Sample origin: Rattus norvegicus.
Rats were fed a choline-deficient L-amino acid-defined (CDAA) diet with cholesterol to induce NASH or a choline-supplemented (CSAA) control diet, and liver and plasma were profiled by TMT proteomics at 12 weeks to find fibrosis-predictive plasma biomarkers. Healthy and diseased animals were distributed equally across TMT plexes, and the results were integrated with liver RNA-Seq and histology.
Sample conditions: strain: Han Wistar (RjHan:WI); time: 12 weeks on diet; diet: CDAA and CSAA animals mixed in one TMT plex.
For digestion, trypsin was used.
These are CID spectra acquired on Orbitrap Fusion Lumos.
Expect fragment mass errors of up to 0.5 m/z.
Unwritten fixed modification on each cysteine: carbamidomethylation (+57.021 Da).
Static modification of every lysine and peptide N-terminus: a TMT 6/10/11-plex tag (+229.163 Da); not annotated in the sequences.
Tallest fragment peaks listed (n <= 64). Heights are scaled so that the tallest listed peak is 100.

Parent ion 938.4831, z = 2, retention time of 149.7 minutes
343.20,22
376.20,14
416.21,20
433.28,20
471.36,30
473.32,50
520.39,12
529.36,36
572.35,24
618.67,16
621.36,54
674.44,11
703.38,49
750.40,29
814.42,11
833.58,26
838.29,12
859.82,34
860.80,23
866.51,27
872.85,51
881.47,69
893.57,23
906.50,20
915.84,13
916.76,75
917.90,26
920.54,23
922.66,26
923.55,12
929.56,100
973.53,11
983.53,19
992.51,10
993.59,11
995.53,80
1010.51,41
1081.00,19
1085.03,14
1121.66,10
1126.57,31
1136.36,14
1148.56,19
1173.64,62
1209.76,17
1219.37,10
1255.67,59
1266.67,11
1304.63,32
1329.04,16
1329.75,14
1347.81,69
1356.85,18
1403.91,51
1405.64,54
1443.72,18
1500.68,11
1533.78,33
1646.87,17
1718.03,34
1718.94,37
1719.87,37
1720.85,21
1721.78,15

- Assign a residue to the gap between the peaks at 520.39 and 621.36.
  The step is 100.97; threonine (T) has residue mass 101.05 and matches it.

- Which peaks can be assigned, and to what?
  y1 376.20, y2 433.28, y3 520.39, y4 621.36, y5 750.40, y6 881.47, y7 1010.51, y8 1173.64, y9 1304.63, y10 1405.64, y11 1533.78, b1 343.20, b2 471.36, b3 572.35, b4 703.38, b5 866.51, b6 995.53, b7 1126.57, b8 1255.67, b10 1443.72, b11 1500.68, y2-NH3 416.21, y7-H2O 992.51, y7-NH3 993.59, precursor-H2O^2 929.56

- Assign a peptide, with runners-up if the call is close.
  {"LQTMYEMETSGK": "99%"}

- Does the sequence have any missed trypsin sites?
  No, none.

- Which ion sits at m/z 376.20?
  m/z 376.20 is labelled y1, which refers to the last residue (K), charge 1+.

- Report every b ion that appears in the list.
  b1, b2, b3, b4, b5, b6, b7, b8, b10 and b11.

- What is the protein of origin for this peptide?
  Mitochondrial ornithine transporter 1 (Slc25a15, A0A0G2K309), residues 134 to 145.